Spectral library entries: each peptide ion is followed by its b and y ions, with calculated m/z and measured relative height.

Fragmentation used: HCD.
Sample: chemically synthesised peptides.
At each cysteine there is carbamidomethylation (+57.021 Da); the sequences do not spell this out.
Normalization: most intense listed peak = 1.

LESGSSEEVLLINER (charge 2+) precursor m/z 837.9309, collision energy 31
175.119/0.150 = y1+
243.134/0.510 = b2+
304.162/0.060 = y2+
330.166/0.100 = b3+
387.187/0.020 = b4+
418.204/0.620 = y3+
474.219/0.030 = b5+
531.289/0.680 = y4+
561.251/0.030 = b6+
644.373/0.870 = y5+
690.294/0.040 = b7+
757.457/1.000 = y6+
819.337/0.060 = b8+
856.525/0.590 = y7+
918.405/0.060 = b9+
985.568/0.620 = y8+
1031.489/0.060 = b10+
1114.610/0.370 = y9+
1144.573/0.020 = b11+
1201.642/0.490 = y10+
1288.674/0.200 = y11+
1345.696/0.240 = y12+
1432.728/0.500 = y13+
1561.770/0.020 = y14+

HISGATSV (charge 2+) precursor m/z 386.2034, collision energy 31
118.086/0.750 = y1+
205.118/0.580 = y2+
251.150/1.000 = b2+
338.182/0.130 = b3+
395.204/0.320 = b4+
466.241/0.420 = b5+
567.289/0.150 = b6+
654.321/0.080 = b7+

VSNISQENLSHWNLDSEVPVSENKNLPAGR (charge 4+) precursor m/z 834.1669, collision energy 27
175.119/0.014 = y1+
187.108/0.100 = b2+
301.151/0.386 = b3+
400.230/0.157 = y4+
414.235/0.129 = b4+
435.251/0.029 = y8++
501.267/0.029 = b5+
513.314/0.043 = y5+
543.289/0.057 = y10++
627.357/0.100 = y6+
641.349/0.657 = y12++
690.883/0.114 = y13++
754.714/0.043 = y20+++
755.405/0.043 = y14++
758.368/0.014 = b7+
783.724/0.043 = y21+++
798.921/0.129 = y15++
821.419/0.043 = y22+++
856.434/0.100 = y16++
859.433/0.071 = y23+++
869.495/0.057 = y8+
902.447/0.157 = y24+++
903.103/0.157 = b24+++
912.976/0.086 = y17++
945.134/0.143 = y25+++
969.998/0.100 = y18++
974.144/1.000 = y26+++
977.451/0.014 = b17++
998.538/0.029 = y9+
1011.839/0.157 = y27+++
1049.853/0.100 = y28+++
1063.037/0.086 = y19++
1078.864/0.100 = y29+++
1085.570/0.071 = y10+
1131.567/0.043 = y20++
1175.083/0.057 = y21++
1184.638/0.014 = y11+
1209.586/0.029 = b11+
1281.691/0.357 = y12+

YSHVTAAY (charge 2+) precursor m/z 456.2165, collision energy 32
182.081/1.000 = y1+
253.118/0.140 = y2+
388.162/0.330 = b3+
487.230/0.130 = b4+
588.278/0.090 = b5+
659.315/0.190 = b6+
730.352/0.110 = b7+

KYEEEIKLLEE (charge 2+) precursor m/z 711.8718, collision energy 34
148.060/0.731 = y1+
277.103/0.385 = y2+
292.166/0.385 = b2+
390.187/0.269 = y3+
421.208/0.192 = b3+
517.282/0.500 = b8++
550.251/0.154 = b4+
573.824/0.231 = b9++
631.366/0.538 = y5+
638.345/0.154 = b10++
679.293/0.308 = b5+
744.450/0.192 = y6+
792.377/1.000 = b6+
873.493/0.077 = y7+
920.472/0.385 = b7+
1002.535/0.115 = y8+
1033.556/0.385 = b8+
1131.578/0.154 = y9+
1146.641/0.231 = b9+
1294.641/0.154 = y10+

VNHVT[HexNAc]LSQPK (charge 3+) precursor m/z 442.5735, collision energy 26
147.113/0.040 = y1+
214.119/0.150 = b2+
244.166/0.820 = y2+
351.178/1.000 = b3+
372.224/0.080 = y3+
450.246/0.590 = b4+
459.256/0.280 = y4+
572.340/0.250 = y5+

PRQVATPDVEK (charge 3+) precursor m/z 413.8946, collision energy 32
147.113/0.300 = y1+
191.614/0.170 = b3++
241.148/0.340 = b4++
245.629/0.020 = y4++
254.161/0.300 = b2+
276.155/0.250 = y2+
276.666/0.190 = b5++
294.155/0.490 = y5++
327.190/0.030 = b6++
344.679/0.070 = y6++
375.224/0.370 = y3+
382.220/0.590 = b3+
429.732/0.260 = y8++
433.230/0.050 = b8++
481.288/0.660 = b4+
490.251/1.000 = y4+
493.761/0.790 = y9++
547.285/0.010 = b10++
552.325/0.770 = b5+
571.812/0.320 = y10++
587.304/1.000 = y5+
653.373/0.130 = b6+
688.351/0.190 = y6+
759.388/0.050 = y7+
858.457/0.050 = y8+
865.453/0.030 = b8+
986.515/0.040 = y9+

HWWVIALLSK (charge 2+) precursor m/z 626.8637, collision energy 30
147.113/0.350 = y1+
234.145/0.440 = y2+
324.146/1.000 = b2+
347.229/0.220 = y3+
397.211/0.080 = b6++
460.313/0.080 = y4+
510.225/0.060 = b3+
531.350/0.090 = y5+
609.293/0.190 = b4+
644.434/0.160 = y6+
722.377/0.080 = b5+
743.503/0.260 = y7+
793.414/0.230 = b6+
906.498/0.290 = b7+
929.582/0.870 = y8+
1019.583/0.050 = b8+
1115.661/0.360 = y9+

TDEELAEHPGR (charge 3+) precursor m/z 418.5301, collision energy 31
165.100/0.030 = y3++
175.119/0.190 = y1+
217.082/0.570 = b2+
232.140/0.060 = y2+
233.630/0.160 = y4++
298.151/0.080 = y5++
329.193/1.000 = y3+
333.670/0.320 = y6++
346.124/0.060 = b3+
390.212/0.340 = y7++
454.733/0.120 = y8++
466.252/0.520 = y4+
475.167/0.030 = b4+
519.254/0.120 = y9++
576.768/0.160 = y10++
595.295/0.350 = y5+
666.332/0.600 = y6+
779.416/0.230 = y7+
908.458/0.070 = y8+

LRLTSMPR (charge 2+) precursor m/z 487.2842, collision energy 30
175.119/0.500 = y1+
490.244/0.250 = y4+
591.292/0.500 = y5+
702.397/0.750 = b6+
704.376/1.000 = y6+

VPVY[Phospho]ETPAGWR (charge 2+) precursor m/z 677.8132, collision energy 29
175.119/0.020 = y1+
197.128/0.070 = b2+
296.197/0.020 = b3+
418.220/0.010 = y3+
539.227/0.030 = b4+
579.753/0.040 = y9++
586.310/0.120 = y5+
628.279/1.000 = y10++
668.269/0.020 = b5+
687.357/0.050 = y6+
769.317/0.020 = b6+
816.400/0.060 = y7+
1059.430/0.140 = y8+
1158.498/0.100 = y9+
1255.551/0.030 = y10+

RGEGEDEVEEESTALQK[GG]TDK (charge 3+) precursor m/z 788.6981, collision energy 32
147.113/0.090 = y1+
262.140/0.070 = y2+
363.187/0.150 = y3+
387.157/0.080 = b7++
436.691/0.100 = b8++
501.212/0.060 = b9++
565.733/0.170 = b10++
605.325/0.300 = y4+
630.255/0.150 = b11++
644.263/0.240 = b6+
733.384/0.320 = y5+
773.306/1.000 = b7+
846.468/0.630 = y6+
872.374/0.950 = b8+
917.505/0.480 = y7+
1001.417/0.910 = b9+
1018.553/0.320 = y8+
1105.585/0.400 = y9+
1130.460/0.590 = b10+
1234.627/0.220 = y10+
1259.502/0.240 = b11+
1363.670/0.140 = y11+
1492.713/0.080 = y12+
1518.619/0.060 = b14+

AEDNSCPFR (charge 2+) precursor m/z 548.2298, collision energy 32
175.119/0.140 = y1+
201.087/0.410 = b2+
316.114/0.100 = b3+
322.187/0.040 = y2+
419.240/0.660 = y3+
430.157/0.020 = b4+
517.189/0.040 = b5+
579.271/0.350 = y4+
666.303/0.390 = y5+
780.346/0.370 = y6+
895.373/1.000 = y7+
1024.415/0.040 = y8+

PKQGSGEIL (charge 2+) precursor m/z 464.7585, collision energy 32
132.102/0.450 = y1+
226.155/0.250 = b2+
245.186/0.190 = y2+
342.669/0.280 = b7++
354.214/0.100 = b3+
399.211/0.090 = b8++
411.235/0.030 = b4+
498.267/0.050 = b5+
555.289/0.050 = b6+
684.331/1.000 = b7+
797.415/0.250 = b8+
831.457/0.040 = y8+